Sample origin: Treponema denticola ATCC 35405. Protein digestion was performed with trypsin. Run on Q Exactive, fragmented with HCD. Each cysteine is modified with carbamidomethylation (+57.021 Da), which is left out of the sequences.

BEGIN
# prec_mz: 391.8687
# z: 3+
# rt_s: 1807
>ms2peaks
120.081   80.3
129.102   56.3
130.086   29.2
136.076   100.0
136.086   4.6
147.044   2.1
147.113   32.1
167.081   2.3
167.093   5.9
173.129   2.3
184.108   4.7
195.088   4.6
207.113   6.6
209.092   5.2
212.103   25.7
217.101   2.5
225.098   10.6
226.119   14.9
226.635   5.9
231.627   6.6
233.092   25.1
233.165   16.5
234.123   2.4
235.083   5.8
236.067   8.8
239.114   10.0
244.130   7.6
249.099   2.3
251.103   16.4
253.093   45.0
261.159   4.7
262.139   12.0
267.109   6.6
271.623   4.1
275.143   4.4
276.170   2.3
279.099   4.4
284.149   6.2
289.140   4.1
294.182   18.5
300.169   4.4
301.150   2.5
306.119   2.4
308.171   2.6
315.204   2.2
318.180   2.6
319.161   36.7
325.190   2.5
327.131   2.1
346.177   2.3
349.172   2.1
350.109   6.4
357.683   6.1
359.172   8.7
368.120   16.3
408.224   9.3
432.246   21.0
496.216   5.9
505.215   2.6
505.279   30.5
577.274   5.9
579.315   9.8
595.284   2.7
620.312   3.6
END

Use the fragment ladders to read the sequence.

Converting the precursor at m/z 391.8687 (3+) to neutral mass gives 1172.584 Da.

From the C-terminus, the y series, with water plus one proton (19.018) as its origin:
y1 147.113: +128.095 = K
y2 262.139: +115.026 = D
y3 319.161: +57.022 = G
y4 432.246: +113.085 = L/I
y5 579.315: +147.069 = F
Last y ion to whole peptide (MH+): 594.28 = an unresolved gap

b series from the N-terminal end, starting value H+ (1.007):
b2 253.093: +252.086 = a gap that fits D + H (order open)
b3 368.120: +115.027 = D
b4 496.216: +128.096 = K
b5 595.284: +99.068 = V

What the steps support is [gap 252.086]DKVFLGDK; they leave the rest open. I and L are not distinguished.

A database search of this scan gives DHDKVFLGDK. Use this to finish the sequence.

DH weighs 252.086, for the gap of 252.086.
Whole peptide: calculated 1172.583 Da, measured 1172.584.

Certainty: high, 99%
Assignments: Imm-F 120.081, y1-H2O+ 129.102, y1-NH3+ 130.086, y1+ 147.113, a2+ 225.098, FL-CO internal 233.165, b2-H2O+ 235.083, y2-H2O+ 244.130, b2+ 253.093, FL internal 261.159, y2+ 262.139, b5-H2O++ 289.140, y3-H2O+ 301.150, FLG internal 318.180, y3+ 319.161, b3-H2O+ 350.109, b3+ 368.120, y4+ 432.246, b4+ 496.216, b5-H2O+ 577.274, y5+ 579.315, b5+ 595.284